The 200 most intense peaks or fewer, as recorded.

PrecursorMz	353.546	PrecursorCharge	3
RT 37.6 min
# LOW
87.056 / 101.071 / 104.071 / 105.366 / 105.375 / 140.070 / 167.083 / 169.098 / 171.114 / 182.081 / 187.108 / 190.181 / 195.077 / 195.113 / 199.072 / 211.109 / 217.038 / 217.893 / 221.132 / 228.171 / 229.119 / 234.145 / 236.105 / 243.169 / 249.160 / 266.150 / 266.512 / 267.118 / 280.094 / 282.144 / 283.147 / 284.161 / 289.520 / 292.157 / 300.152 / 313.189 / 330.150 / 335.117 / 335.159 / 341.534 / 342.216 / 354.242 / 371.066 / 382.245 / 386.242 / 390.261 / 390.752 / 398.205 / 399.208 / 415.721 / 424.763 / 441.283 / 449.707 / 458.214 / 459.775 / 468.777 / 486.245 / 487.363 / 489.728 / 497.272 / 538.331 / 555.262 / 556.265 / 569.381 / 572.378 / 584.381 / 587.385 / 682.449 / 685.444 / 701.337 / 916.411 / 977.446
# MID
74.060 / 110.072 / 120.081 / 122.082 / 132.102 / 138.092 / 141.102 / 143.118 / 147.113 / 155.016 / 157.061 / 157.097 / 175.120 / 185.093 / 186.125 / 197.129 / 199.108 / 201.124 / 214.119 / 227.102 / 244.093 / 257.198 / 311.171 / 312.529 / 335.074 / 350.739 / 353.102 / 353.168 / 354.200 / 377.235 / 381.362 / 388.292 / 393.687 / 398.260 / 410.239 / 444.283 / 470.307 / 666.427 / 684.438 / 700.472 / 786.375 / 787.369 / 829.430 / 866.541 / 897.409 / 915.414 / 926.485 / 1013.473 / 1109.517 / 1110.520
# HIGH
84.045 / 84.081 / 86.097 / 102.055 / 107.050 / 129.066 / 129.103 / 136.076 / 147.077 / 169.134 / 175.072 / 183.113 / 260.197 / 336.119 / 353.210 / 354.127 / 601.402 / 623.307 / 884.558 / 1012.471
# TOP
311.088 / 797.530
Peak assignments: 84.081 Imm-K-NH3, 86.097 Imm-L/I, 87.056 Imm-N, 132.102 y1, 147.077 a2, 157.061 b2-H2O, 175.072 b2, 243.169 y2-NH3, 244.093 b3-H2O, 260.197 y2, 266.150 int(SPV-H2O), 266.512 y7+++, 284.161 int(SPV), 311.171 int(PVN), 313.189 int(VNV), 342.216 int(NVK), 350.739 y6++, 388.292 y3, 390.752 y7-NH3++, 398.205 int(SPVN), 399.208 int(SPVN) 13C, 410.239 int(PVNV), 441.283 int(VNVK), 470.307 int(NVKK), 487.363 y4, 538.331 int(PVNVK), 584.381 y5-NH3, 601.402 y5, 666.427 int(PVNVKK), 700.472 y6, 797.530 y7, 866.541 y8-H2O, 884.558 y8
Top hit: SSSPVNVKKL
Estimated confidence: almost certain, 99%
Chemical formula: C46H83N13O15; Calculated monoisotopic mass: 1057.6132 Da; Backbone bonds with an ion: 8 of 9; Source protein: Heterogeneous nuclear ribonucleoprotein U (HNRNPU, Q00839); Residues: 2-11; Organism: Homo sapiens; Observed mass: 1057.616 Da

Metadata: The sample comes from Homo sapiens. No protease was used to prepare these peptides. Instrument: orbitrap.